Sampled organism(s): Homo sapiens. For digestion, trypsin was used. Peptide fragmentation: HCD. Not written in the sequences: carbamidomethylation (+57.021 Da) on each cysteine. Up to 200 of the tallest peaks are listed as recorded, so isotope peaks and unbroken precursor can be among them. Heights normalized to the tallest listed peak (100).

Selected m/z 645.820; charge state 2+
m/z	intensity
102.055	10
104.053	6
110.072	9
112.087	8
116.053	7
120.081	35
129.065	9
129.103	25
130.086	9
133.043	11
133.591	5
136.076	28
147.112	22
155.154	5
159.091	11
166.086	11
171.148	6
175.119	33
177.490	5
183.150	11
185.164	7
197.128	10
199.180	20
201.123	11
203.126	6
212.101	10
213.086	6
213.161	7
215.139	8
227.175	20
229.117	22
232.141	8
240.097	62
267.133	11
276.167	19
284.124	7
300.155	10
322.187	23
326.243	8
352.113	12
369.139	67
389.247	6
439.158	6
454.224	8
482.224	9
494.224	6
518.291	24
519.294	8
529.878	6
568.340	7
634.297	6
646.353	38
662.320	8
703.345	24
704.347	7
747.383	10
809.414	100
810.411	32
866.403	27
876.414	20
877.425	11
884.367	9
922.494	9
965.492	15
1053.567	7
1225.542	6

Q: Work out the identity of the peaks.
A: 175.119 y1; 276.167 y2; 389.247 y3; 518.291 y4; 809.414 y6; 922.494 y7; 240.097 b2; 369.139 b3; 482.224 b4; 352.113 b3-NH3; 884.367 b7-H2O; 212.101 a2; 197.128 LT-H2O internal; 215.139 LT internal; 102.055 imm. E; 112.087 imm. R-NH3; 136.076 imm. Y; 519.294 y4 13C; 810.411 y6 13C

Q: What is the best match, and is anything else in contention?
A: (-17.03)-QQEIYQELTR
Estimated probability: 99%

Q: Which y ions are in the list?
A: y1, y2, y3, y4, y6 and y7.

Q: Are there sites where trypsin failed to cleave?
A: No missed cleavages.